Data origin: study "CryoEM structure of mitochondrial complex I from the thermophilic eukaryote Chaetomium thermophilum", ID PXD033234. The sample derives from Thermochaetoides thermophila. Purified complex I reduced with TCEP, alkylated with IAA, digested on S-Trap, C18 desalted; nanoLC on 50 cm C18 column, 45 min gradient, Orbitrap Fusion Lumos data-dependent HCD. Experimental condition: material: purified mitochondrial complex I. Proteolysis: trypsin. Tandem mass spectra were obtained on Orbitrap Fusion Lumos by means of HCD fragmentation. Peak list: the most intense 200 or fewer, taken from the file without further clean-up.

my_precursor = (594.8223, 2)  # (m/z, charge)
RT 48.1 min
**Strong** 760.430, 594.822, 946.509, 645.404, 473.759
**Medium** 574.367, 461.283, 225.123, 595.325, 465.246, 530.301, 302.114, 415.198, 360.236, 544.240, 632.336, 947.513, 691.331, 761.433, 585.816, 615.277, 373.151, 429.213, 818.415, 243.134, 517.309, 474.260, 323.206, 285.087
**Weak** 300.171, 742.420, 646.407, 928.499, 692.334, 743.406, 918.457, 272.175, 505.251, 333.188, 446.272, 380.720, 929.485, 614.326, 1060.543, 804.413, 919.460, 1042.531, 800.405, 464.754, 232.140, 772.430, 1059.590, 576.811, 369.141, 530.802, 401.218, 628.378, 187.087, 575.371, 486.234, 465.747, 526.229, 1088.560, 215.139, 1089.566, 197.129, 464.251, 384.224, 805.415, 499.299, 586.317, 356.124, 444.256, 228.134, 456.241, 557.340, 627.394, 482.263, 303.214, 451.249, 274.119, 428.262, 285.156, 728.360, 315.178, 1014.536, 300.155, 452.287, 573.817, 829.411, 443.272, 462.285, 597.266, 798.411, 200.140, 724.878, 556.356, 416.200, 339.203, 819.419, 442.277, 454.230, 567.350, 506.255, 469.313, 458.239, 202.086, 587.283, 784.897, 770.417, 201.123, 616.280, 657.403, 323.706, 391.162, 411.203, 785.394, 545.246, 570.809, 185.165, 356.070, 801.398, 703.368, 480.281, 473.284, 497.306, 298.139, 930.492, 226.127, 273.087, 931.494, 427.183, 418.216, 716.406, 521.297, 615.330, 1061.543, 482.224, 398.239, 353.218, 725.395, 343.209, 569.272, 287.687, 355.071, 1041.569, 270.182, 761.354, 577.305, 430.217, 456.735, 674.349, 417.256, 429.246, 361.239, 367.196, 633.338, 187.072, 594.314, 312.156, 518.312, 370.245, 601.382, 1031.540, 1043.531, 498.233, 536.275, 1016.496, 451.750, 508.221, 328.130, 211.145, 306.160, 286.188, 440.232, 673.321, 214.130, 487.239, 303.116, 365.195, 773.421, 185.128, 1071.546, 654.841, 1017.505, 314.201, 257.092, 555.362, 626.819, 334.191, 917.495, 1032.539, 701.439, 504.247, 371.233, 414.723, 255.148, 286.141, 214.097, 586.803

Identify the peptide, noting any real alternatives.
[Acetyl]-SIWDALTGRK (0.99)

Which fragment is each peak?
185.128: internal-AL | 187.072: internal-DA | 214.130: internal-GR | 215.139: a2 | 225.123: b2-H2O | 226.127: b2-H2O isotope | 243.134: b2 | 272.175: internal-IW-CO | 274.119: internal-WD-CO | 286.188: y2-NH3 | 287.687: y5^2+ | 300.155: internal-DAL | 300.171: internal-IW | 302.114: internal-WD | 303.116: internal-WD isotope | 303.214: y2 | 314.201: y6-H2O^2+ | 315.178: internal-TGR | 323.206: y6^2+ | 323.706: y6^2+ isotope | 343.209: y3-NH3 | 360.236: y3 | 361.239: y3 isotope | 373.151: internal-WDA | 380.720: y7^2+ | 401.218: a3 | 411.203: b3-H2O | 415.198: internal-IWD | 416.200: internal-IWD isotope | 428.262: internal-LTGR | 429.213: b3 | 430.217: b3 isotope | 443.272: y4-H2O | 444.256: y4-NH3 | 461.283: y4 | 462.285: y4 isotope | 464.754: y8-H2O^2+ | 465.246: y8-NH3^2+ | 465.747: y8-NH3^2+ isotope | 473.759: y8^2+ | 474.260: y8^2+ isotope | 486.234: internal-IWDA | 487.239: internal-IWDA isotope | 521.297: y9-H2O^2+ | 526.229: b4-H2O | 530.301: y9^2+ | 530.802: y9^2+ isotope | 544.240: b4 | 545.246: b4 isotope | 556.356: y5-H2O | 557.340: y5-NH3 | 574.367: y5 | 575.371: y5 isotope | 585.816: precursor-H2O^2+ | 586.317: precursor-H2O^2+ isotope | 587.283: a5 | 594.822: precursor^2+ | 595.325: precursor^2+ isotope | 597.266: b5-H2O | 615.277: b5 | 616.280: b5 isotope | 627.394: y6-H2O | 628.378: y6-NH3 | 645.404: y6 | 646.407: y6 isotope | 728.360: b6 | 742.420: y7-H2O | 743.406: y7-NH3 | 760.430: y7 | 761.433: y7 isotope | 829.411: b7 | 928.499: y8-H2O | 929.485: y8-NH3 | 930.492: y8-NH3 isotope | 931.494: y8-NH3 2nd isotope | 946.509: y8 | 947.513: y8 isotope | 1014.536: a9 | 1042.531: b9 | 1043.531: b9 isotope | 1059.590: y9

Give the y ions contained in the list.
y2, y3, y4, y5, y6, y7, y8 and y9.

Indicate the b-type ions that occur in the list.
b2, b3, b4, b5, b6, b7 and b9.